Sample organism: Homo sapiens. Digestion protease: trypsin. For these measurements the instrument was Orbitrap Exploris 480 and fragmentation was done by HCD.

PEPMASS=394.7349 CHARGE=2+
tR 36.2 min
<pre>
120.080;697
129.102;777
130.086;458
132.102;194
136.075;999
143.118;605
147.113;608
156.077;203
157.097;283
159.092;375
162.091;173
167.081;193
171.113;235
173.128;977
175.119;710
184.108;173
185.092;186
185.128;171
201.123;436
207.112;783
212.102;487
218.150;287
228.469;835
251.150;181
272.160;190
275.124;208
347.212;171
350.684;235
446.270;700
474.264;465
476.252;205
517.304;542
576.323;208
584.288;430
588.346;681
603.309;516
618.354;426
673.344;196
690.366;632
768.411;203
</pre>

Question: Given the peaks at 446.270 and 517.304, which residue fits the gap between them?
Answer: The gap comes to 71.034. The residue that fits is alanine (A), residue mass 71.037.

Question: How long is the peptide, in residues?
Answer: The peptide has 8 residues.

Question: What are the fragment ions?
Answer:
  143.118 a2
  171.113 b2
  175.119 y1
  272.160 b3
  446.270 y4
  517.304 y5
  618.354 y6

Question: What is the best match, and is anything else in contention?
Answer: GLTATLGR
Confidence in the match: fairly high, 95%
Competing matches: none found

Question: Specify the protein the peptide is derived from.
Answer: Mitochondrial 2-oxodicarboxylate carrier (SLC25A21, Q9BQT8), residues 171 to 178.

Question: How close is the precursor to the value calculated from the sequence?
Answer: The expected m/z is 394.7349, making the error +0.1 ppm.